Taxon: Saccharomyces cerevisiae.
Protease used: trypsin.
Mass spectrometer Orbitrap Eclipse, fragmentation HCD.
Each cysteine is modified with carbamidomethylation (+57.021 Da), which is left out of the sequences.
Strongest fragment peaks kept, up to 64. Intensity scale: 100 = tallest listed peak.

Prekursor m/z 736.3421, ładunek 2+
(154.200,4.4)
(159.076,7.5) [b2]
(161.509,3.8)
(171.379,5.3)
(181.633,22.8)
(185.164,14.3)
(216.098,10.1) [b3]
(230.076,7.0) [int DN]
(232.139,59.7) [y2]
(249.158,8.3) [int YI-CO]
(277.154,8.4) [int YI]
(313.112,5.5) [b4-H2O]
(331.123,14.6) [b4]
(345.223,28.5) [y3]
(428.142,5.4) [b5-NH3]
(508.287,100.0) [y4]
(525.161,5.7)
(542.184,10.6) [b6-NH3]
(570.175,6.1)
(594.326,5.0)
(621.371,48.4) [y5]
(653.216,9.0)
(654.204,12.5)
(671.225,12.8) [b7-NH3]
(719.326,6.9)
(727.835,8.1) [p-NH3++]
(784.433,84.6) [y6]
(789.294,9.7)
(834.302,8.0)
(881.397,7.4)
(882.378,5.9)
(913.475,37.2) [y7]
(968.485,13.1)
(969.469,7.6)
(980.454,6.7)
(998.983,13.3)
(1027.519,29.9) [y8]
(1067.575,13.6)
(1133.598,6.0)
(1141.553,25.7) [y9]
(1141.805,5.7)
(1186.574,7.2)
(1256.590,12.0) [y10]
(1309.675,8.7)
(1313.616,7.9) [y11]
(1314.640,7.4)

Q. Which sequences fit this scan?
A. TGGDNNEYIYIGR
Confidence in the match: confident, 99%

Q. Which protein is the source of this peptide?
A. Accumulation of dyads protein 2 (ADY2, P25613), residues 47 to 59.

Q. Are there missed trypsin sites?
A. There are none.